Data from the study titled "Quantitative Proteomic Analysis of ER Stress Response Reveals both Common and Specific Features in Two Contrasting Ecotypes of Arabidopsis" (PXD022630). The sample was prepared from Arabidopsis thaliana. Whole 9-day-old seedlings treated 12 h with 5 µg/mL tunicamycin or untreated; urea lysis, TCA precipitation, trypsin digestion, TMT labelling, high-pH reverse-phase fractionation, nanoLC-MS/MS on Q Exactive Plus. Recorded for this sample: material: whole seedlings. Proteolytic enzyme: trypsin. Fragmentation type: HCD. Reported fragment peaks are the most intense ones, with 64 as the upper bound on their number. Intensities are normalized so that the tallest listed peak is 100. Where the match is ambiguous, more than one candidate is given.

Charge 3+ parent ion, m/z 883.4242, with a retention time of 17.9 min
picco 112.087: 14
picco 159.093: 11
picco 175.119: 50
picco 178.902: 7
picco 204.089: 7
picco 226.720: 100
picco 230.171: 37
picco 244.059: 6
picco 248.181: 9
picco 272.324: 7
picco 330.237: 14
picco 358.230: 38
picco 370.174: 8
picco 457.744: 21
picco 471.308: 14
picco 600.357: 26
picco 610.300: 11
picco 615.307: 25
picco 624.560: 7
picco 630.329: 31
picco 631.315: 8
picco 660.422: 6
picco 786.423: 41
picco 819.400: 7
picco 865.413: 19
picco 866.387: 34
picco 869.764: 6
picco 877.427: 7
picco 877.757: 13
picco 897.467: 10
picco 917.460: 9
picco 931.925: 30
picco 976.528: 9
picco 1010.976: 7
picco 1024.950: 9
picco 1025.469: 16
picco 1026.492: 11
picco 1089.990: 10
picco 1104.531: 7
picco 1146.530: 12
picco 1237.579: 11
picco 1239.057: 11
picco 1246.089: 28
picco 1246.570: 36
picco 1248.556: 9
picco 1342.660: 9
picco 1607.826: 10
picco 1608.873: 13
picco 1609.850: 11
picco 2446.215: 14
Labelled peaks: 175.119 y1 +R; 630.329 y5; 457.744 y7++ +QR; 615.307 y9++ +WE; 931.925 y15++; 1024.950 y17++ +AD; 358.230 b1 +[TMT6plex]-Q; 471.308 b2 +I; 600.357 b3 +E; 786.423 b5 +AD; 917.460 b6 +M; 1237.579 b19++; 897.467 y7-NH3; 1026.492 y8-NH3; 330.237 a1; 877.427 p-H2O+++; 877.757 p-NH3+++; 112.087 imm. R-NH3; 159.093 imm. W; 230.171 cleaved tag; 1025.469 y17++ iso1
ID: [TMT6plex]-QIEADMSNTAEWEQRPTQER (90%)
Formula: C107[13C]4H175N32[15N]O40S
Precursor mass error: +0.3 ppm
Bonds covered: 9 of 19
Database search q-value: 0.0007